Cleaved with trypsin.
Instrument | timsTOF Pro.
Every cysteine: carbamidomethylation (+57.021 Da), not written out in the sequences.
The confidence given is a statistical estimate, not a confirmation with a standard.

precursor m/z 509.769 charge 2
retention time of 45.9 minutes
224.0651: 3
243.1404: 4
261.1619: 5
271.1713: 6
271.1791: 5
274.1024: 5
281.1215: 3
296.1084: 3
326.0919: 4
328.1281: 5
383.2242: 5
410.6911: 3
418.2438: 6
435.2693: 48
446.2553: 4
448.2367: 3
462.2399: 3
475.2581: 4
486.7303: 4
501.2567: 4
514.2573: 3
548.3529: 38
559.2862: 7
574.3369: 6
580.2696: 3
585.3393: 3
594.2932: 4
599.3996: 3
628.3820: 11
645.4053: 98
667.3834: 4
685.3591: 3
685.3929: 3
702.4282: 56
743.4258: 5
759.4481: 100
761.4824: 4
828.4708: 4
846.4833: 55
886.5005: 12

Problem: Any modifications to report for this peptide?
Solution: No, nothing to report.

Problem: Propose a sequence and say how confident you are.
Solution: GDSGGPLFLR - 0.99

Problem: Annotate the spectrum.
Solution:
418.2438: y3-NH3+
435.2693: y3+
501.2567: precursor-NH3++
548.3529: y4+
628.3820: y5-NH3+
645.4053: y5+
702.4282: y6+
759.4481: y7+
828.4708: y8-H2O+
846.4833: y8+

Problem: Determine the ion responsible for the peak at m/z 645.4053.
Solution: What appears at m/z 645.4053 is y5+, namely the last 5 residues (PLFLR), charge 1+.

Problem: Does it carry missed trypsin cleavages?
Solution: No missed cleavages.

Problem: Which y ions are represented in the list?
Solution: y3, y4, y5, y6, y7 and y8.

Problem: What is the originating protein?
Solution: C3/C5 convertase (LOC113115417, A0A6P6QZQ3, Carassius auratus), residues 767 to 776; it is shared, with other genes numbering 7.